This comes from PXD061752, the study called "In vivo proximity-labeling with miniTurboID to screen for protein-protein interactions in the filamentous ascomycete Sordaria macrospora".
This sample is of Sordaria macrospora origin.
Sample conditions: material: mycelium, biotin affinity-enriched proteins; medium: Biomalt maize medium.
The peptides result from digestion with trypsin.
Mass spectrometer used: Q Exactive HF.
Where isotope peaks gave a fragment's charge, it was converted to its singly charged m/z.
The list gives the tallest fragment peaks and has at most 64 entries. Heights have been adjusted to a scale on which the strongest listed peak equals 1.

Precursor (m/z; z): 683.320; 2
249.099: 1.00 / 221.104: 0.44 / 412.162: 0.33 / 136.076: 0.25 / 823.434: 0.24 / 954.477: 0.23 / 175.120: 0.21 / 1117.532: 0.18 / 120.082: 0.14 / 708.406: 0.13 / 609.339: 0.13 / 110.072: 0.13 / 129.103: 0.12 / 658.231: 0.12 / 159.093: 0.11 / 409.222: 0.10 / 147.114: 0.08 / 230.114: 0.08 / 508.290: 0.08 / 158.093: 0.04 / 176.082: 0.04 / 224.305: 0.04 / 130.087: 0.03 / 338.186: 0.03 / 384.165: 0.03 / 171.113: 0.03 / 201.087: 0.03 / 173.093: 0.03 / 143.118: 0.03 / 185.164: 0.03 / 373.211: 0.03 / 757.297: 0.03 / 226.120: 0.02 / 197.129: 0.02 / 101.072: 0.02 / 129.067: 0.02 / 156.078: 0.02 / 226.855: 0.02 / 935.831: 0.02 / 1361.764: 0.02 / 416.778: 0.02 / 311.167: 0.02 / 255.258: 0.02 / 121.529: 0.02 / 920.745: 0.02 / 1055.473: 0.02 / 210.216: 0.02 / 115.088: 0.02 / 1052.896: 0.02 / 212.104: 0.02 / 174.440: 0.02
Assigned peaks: 175.120 [y1], 338.186 [y2], 409.222 [y3], 508.290 [y4], 609.339 [y5], 708.406 [y6], 823.434 [y7], 954.477 [y8], 1117.532 [y9], 249.099 [b2], 412.162 [b3], 658.231 [b5], 757.297 [b6], 158.093 [y1-NH3], 221.104 [a2], 384.165 [a3], 143.118 [internal VA-CO], 171.113 [internal VA], 101.072 [immonium Q], 110.072 [immonium H], 136.076 [immonium Y]
Match: [-17.0265]-QHYMDVTVAYR - probable
Modified residues: cyclisation to pyroglutamate on the N-terminus | Explained intensity: 77% | Bond coverage: 9 of 10 | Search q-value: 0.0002 | Source protein: Formamidase (SMACR_03522, A0A8S9A2L7) | Residues: 326-336 | Precursor neutral mass: 1364.625 Da | Stretches of unproven order: Q1-H2